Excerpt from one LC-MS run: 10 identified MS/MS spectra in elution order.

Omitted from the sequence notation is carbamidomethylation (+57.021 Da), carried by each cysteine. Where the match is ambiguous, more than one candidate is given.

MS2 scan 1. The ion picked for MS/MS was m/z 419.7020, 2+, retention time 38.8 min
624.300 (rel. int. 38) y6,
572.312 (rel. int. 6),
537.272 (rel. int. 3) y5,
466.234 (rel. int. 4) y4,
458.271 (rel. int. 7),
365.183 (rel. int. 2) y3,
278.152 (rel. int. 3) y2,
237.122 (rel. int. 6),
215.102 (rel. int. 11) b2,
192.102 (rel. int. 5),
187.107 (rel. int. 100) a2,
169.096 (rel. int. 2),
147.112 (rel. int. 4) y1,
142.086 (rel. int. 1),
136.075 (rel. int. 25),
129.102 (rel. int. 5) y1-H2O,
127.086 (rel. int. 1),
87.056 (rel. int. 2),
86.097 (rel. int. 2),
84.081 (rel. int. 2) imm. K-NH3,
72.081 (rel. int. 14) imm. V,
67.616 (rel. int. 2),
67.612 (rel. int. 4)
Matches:
* DVSATSMK (95%)
Modified residues: none | Precursor error: -0.9 ppm | Bonds covered: 6 of 7 | From protein: Flagellin (fliC, Q88ES5) | Residues: 163-170 | Precursor neutral mass: 837.389 Da

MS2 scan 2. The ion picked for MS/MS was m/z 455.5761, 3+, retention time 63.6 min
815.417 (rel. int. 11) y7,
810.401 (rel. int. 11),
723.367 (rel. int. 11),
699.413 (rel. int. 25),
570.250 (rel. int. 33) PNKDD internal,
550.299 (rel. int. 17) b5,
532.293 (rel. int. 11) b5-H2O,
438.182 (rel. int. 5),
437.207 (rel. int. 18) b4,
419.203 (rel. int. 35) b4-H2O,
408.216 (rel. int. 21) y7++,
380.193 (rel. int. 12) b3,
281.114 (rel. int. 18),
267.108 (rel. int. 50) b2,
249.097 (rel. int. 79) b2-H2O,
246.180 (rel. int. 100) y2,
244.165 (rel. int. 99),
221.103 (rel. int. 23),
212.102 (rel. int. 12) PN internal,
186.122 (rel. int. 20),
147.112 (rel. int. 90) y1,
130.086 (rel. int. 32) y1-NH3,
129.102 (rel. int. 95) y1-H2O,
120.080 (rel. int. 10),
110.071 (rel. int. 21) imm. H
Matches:
* EHLGLPNKDDVK (99%)
Modified residues: none | Precursor error: -2.3 ppm | Bonds covered: 6 of 11 | From protein: Phosphomethylpyrimidine synthase (thiC, Q88DA5) | Residues: 493-504 | Precursor neutral mass: 1363.706 Da

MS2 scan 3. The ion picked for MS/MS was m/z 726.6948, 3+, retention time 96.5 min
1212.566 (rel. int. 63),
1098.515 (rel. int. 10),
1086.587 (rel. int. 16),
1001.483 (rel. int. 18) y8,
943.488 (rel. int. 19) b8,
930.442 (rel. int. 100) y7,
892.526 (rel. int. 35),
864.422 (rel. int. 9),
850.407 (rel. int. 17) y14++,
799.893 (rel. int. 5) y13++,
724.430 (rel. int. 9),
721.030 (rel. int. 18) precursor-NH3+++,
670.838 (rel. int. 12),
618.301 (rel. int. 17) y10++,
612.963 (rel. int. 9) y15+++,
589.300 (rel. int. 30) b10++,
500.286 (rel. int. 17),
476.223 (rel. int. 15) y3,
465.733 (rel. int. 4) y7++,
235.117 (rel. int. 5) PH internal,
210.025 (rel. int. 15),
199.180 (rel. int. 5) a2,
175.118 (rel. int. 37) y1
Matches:
* LLDHTTVYPHAPKNDWDR (90%)
Modified residues: none | Precursor error: -1.3 ppm | Bonds covered: 8 of 17 | From protein: Transcriptional accessory protein (yhgF, Q88R88) | Residues: 434-451 | Precursor neutral mass: 2177.063 Da

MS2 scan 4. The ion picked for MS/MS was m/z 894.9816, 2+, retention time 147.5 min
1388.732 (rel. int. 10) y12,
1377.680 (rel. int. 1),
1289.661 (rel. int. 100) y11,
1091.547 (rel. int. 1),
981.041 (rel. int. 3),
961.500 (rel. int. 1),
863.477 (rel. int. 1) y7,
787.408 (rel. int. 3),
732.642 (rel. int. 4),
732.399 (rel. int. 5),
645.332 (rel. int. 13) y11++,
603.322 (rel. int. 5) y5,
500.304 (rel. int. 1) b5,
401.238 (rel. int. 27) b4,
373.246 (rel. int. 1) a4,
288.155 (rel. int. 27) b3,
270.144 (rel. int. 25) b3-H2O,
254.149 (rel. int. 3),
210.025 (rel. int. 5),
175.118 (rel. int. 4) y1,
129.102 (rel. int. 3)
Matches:
* STVIVPNSQFISQNVR (90%)
Modified residues: none | Precursor error: -2.4 ppm | Bonds covered: 6 of 15 | From protein: Membrane protein (PP_0707, Q88PZ1) | Residues: 674-689 | Precursor neutral mass: 1787.949 Da

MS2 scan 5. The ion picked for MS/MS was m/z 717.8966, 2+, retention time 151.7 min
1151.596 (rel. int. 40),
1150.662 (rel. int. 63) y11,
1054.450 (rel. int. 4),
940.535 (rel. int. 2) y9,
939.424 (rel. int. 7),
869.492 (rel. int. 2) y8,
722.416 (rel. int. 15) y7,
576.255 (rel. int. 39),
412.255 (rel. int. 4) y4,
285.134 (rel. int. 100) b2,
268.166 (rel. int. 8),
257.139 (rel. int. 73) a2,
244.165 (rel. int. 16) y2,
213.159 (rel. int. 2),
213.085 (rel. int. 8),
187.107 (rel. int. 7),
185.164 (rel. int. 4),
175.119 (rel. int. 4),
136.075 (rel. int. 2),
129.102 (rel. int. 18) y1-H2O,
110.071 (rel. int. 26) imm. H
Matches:
* HFPLAFPVNPAPK (99%)
Modified residues: none | Precursor error: -2.3 ppm | Bonds covered: 6 of 12 | From protein: ProQ/FinO domain-containing protein (PP_2182, Q88KV7) | Residues: 54-66 | Precursor neutral mass: 1433.779 Da

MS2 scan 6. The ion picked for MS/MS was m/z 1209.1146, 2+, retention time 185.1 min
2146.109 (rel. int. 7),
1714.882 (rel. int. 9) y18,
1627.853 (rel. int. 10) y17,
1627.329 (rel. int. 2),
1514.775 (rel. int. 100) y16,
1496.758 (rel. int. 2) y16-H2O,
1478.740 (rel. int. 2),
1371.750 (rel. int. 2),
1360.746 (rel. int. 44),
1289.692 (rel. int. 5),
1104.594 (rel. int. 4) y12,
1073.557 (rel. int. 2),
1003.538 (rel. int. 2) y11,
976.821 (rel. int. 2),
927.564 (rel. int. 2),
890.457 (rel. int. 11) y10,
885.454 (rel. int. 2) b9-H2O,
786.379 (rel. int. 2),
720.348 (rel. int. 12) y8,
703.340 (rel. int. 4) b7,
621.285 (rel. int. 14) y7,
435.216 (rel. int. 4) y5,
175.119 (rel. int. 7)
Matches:
* AVDGVNFSLPQGQTLGIVGESGSGK (90%)
Modified residues: none | Precursor error: -3.6 ppm | Bonds covered: 9 of 24 | From protein: ABC-type dipeptide transporter (yejF, Q88FE7) | Residues: 301-325 | Precursor neutral mass: 2416.215 Da

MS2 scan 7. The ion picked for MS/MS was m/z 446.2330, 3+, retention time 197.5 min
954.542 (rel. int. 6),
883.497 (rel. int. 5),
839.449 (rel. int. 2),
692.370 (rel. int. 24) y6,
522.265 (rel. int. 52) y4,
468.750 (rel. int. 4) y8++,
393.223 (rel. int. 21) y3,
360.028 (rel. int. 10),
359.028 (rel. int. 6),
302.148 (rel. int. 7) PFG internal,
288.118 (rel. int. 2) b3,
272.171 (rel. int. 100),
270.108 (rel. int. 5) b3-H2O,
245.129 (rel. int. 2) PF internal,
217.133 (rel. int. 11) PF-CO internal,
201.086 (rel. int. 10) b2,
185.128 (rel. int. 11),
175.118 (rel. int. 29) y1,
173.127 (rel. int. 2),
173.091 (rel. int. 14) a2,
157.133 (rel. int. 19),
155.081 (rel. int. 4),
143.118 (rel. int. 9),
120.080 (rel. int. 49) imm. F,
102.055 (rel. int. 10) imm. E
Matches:
* AESLPFGIEAFR (98%)
Modified residues: none | Precursor error: -3.8 ppm | Bonds covered: 7 of 11 | From protein: Formyltetrahydrofolate deformylase (purU-II, Q88N49) | Residues: 53-64 | Precursor neutral mass: 1335.677 Da

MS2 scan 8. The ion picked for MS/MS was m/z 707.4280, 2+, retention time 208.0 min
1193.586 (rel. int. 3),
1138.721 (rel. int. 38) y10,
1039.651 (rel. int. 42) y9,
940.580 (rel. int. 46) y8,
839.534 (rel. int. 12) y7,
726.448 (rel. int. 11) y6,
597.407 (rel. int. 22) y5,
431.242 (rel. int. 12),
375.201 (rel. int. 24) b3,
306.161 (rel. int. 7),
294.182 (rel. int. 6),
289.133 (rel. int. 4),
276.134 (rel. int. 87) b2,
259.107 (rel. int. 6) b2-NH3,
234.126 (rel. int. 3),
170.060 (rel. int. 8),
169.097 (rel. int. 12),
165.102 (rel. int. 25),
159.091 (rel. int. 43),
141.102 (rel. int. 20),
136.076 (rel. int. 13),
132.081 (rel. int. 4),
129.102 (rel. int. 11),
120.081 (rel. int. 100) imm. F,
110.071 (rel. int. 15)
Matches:
* FQVVTLEPLVLR (99%)
Modified residues: none | Precursor error: +1.6 ppm | Bonds covered: 6 of 11 | From protein: Lipid/polyisoprenoid-binding YceI-like domain-containing protein (PP_0891, Q88PF9) | Residues: 145-156 | Precursor neutral mass: 1412.841 Da

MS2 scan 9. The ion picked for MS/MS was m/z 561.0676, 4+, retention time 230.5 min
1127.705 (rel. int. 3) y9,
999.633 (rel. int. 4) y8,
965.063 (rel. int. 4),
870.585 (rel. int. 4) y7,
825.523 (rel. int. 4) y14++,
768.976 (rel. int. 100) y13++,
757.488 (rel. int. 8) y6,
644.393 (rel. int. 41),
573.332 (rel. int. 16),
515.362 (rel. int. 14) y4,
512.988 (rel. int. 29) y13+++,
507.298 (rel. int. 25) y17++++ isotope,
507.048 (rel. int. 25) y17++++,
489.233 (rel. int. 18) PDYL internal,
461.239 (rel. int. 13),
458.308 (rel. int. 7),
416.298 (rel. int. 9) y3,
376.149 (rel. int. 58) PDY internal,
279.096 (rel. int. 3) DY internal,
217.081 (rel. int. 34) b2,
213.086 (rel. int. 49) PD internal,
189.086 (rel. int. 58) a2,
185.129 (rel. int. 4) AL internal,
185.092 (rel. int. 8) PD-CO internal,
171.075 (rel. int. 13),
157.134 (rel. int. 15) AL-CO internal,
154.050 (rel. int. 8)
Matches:
* SEPDYLPALQKELLEVIRK (99%)
Modified residues: none | Precursor error: -0.2 ppm | Bonds covered: 9 of 18 | From protein: Cell division topological specificity factor (minE, Q88M43) | Residues: 35-53 | Precursor neutral mass: 2240.241 Da

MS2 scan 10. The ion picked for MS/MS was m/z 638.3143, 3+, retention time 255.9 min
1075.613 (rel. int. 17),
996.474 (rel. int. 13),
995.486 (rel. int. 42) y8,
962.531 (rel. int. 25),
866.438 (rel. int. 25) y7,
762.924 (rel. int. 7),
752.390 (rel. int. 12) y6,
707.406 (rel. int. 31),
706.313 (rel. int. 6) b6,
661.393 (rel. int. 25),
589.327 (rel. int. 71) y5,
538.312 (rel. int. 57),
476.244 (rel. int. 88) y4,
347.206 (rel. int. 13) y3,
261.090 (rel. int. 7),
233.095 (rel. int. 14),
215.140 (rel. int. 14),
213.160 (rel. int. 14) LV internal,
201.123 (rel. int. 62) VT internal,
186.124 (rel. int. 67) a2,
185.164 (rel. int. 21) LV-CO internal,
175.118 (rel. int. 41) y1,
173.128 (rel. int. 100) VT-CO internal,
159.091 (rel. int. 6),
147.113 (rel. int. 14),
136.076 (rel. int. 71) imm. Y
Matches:
* NVTFDELVENYIEATR (99%)
Modified residues: none | Precursor error: -0.2 ppm | Bonds covered: 8 of 15 | Precursor neutral mass: 1911.921 Da

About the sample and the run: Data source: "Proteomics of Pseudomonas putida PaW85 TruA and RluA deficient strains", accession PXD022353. This one is from Pseudomonas putida KT2440. Experimental condition: strain: PaW85 (KT2440 isogenic); material: whole cells; genotype: rluA deletion; medium: M9 glucose + casamino acids; time: mid-log phase. The protease used was trypsin. The instrument used was LTQ Orbitrap XL.